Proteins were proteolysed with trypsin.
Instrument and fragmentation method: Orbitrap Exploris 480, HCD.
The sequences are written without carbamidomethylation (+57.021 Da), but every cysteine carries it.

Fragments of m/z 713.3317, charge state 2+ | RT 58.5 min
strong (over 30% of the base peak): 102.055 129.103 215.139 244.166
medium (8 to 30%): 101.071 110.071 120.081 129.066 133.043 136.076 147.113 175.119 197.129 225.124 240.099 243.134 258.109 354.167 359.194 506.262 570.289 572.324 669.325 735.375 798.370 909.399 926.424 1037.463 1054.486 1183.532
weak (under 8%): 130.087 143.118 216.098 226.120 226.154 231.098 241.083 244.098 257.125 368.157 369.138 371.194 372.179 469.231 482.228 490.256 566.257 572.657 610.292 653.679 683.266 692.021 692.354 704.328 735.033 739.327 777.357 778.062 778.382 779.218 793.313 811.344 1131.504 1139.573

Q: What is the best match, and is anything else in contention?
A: ELEQQEYFDPK
Posterior probability: 99%

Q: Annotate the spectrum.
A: 244.17 y2 | 129.10 y1-H2O | 215.14 a2 | 102.06 a1 | 798.37 y6 | 136.08 immonium Y | 926.42 y7 | 669.33 y5 | 1183.53 y9 | 240.10 int. EQ-H2O | 101.07 immonium Q | 120.08 immonium F | 225.12 b2-H2O | 243.13 b2 | 1054.49 y8 | 258.11 int. EQ | 359.19 y3 | 1037.46 y8-NH3 | 147.11 y1 | 506.26 y4 | 909.40 y7-NH3 | 354.17 b3-H2O | 704.33 prec-H2O 2+ | 226.15 y2-H2O | 739.33 b6-H2O | 371.19 int. LEQ | 130.09 y1-NH3 | 482.23 b4-H2O | 372.18 b3 | 610.29 b5-H2O | 257.13 int. QQ

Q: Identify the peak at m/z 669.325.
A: m/z 669.325: y5, the last 5 residues (YFDPK), charge 1+.

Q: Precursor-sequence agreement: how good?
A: Referenced to the computed m/z of 713.3303, the error is +2.0 ppm.

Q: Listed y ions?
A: y1, y2, y3, y4, y5, y6, y7, y8 and y9.

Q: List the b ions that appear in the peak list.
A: b2 and b3.